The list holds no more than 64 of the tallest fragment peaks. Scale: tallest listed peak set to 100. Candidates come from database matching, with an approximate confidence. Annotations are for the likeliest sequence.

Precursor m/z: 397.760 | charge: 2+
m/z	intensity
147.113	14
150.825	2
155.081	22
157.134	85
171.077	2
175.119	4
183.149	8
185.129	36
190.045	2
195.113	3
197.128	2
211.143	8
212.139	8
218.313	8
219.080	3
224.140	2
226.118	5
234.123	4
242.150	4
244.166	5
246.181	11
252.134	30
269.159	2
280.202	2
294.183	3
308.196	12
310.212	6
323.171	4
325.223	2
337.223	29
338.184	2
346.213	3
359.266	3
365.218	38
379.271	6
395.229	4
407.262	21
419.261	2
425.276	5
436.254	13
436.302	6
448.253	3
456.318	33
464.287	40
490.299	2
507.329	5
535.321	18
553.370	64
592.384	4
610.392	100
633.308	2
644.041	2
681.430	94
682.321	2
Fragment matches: y(1) (147.113) | y(2) (246.181) | y(3) (359.266) | y(4) (456.318) | y(5) (553.370) | y(6) (610.392) | y(7) (681.430) | b(2) (185.129) | b(3) (242.150) | b(5) (436.254) | b(3)-H2O (224.140) | a(2) (157.134) | int GP (155.081) | int PL-CO (183.149) | int PP (195.113) | int PL (211.143) | int AGP (226.118) | int GPP (252.134) | int PPL (308.196) | int PLV (310.212) | int AGPP (323.171) | int GPPL (365.218) | int PPLV (407.262)
Best match: LAGPPLVK
How sure: confident
PTMs: none; Molecular formula: C38H67N9O9; Explained intensity: 77%; Cleavages seen: 7 of 7; Organism: Homo sapiens; Specificity: one end was not made by the enzyme; Order not shown by the fragments: none

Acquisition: The biological material was derived from Homo sapiens. Sample details: material: cells; extract: streptavidin pull-down of biotinylated proteins. The enzyme used for digestion was trypsin. The data come from Q Exactive HF. Multiply charged fragments may be listed at their singly charged m/z, since the data were charge-deconvoluted.